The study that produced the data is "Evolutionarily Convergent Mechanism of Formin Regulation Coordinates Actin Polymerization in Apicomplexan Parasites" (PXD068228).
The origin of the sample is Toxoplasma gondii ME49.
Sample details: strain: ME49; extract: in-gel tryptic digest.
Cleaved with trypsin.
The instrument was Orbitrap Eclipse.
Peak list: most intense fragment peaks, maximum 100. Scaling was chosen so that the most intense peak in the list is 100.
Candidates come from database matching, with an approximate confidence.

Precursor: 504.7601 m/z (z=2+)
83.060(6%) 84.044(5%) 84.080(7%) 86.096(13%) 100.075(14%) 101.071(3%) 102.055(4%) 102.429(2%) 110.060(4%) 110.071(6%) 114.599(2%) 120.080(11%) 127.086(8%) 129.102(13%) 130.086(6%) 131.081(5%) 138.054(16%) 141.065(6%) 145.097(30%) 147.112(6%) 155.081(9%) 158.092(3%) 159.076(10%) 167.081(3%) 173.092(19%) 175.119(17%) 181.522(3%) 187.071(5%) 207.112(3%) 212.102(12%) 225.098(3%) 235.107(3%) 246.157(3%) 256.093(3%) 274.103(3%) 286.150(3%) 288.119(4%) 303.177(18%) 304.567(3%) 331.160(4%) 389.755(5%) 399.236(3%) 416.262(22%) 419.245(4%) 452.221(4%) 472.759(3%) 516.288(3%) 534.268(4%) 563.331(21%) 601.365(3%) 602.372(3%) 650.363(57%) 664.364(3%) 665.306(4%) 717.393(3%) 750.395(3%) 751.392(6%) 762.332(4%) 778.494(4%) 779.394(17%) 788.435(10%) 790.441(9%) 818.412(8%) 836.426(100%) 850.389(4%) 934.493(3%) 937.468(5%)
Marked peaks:
175.119	y1
246.157	y2
303.177	y3
416.262	y4
563.331	y5
650.363	y6
836.426	y8
937.468	y9
173.092	b2
158.092	y1-NH3
286.150	y3-NH3
399.236	y4-NH3
818.412	y8-H2O
155.081	b2-H2O
212.102	b3-H2O
145.097	a2
131.081	internal-TG-CO
141.065	internal-TG-H2O
159.076	internal-TG
187.071	internal-GE
207.112	internal-SF-CO
235.107	internal-SF
256.093	internal-GES-H2O
274.103	internal-GES
288.119	internal-TGE
84.044	imm. E-H2O
86.096	imm. L/I
102.055	imm. E
120.080	imm. F
Possible identities:
1. ATGESFLGAR: secure, 99%
Calculated monoisotopic mass: 1007.5036 Da | Cleavages seen: 8 of 9 | Protein: C3H1-type domain-containing protein (TGME49_308870, A0A125YG75) | Species: Toxoplasma gondii | Neutral mass: 1007.506 Da | Order not shown by the fragments: G3-E4